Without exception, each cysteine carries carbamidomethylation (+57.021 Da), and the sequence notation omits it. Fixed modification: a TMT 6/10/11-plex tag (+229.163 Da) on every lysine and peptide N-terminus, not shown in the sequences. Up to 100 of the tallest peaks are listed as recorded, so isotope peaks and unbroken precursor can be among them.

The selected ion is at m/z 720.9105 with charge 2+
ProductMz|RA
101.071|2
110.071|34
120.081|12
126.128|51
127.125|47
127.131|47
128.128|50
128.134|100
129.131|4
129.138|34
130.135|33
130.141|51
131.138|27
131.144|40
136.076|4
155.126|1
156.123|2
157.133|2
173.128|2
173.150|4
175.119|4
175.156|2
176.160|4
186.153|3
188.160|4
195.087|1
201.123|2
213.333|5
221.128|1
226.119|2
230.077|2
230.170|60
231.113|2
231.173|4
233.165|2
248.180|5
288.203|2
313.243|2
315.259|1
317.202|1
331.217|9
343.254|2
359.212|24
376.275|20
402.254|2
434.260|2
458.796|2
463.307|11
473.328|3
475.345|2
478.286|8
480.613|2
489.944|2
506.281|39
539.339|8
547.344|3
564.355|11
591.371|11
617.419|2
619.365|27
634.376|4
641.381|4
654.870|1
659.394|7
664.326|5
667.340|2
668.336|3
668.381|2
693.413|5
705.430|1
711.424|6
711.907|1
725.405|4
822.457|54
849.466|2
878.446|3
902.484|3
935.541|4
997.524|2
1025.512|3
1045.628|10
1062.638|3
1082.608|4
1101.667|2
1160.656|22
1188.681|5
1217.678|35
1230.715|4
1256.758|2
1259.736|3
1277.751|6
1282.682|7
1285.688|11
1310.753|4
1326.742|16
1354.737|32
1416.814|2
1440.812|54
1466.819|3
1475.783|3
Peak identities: y2 = 539.34 | y3 = 668.38 | y4 = 725.41 | y5 = 822.46 | y6 = 935.54 | y7 = 1082.61 | b1 = 359.21 | b2 = 506.28 | b3 = 619.37 | b6 = 902.48 | b7 = 1259.74 | a1 = 331.22 | a2 = 478.29 | a3 = 591.37 | parent-H2O++ = 711.91 | parent = 1440.81 | internal PGEK = 641.38 | Imm-F = 120.08 | Imm-Y = 136.08 | whole tag = 230.17 | reporter = 126.13 | reporter = 127.13 | reporter = 127.13 | reporter = 128.13 | reporter = 128.13 | reporter = 129.13 | reporter = 129.14 | reporter = 130.14 | reporter = 130.14 | reporter = 131.14 | reporter = 131.14 | whole tag isotope = 231.17
Rank 1: EFIPGEKY
Match confidence: near certain, 99%
Calculated mass: 1439.8066 Da; Backbone bonds with an ion: 7 of 7; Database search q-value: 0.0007; Order not fixed by the main ion series: none

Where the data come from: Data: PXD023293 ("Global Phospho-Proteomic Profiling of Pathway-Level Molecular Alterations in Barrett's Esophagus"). The sample was sourced from Homo sapiens. Biopsies lysed in 8 M urea, homogenized, reduced/alkylated, trypsin digested, TMT-11plex labelled and pooled; offline reverse-phase fractionation (discovery cohort); TiO2 phosphopeptide enrichment; Easy nLC 1200 nanoflow LC on Q Exactive HF-X, HCD; MaxQuant search. Recorded for this sample: material: esophageal biopsy; multiplexed: Barrett's esophagus, paired adjacent normal and non-Barrett's control biopsies. The peptides come from proteins digested with trypsin. Acquisition was done on Q Exactive HF-X. Fragment peaks have been charge-reduced to 1+ wherever their charge could be determined.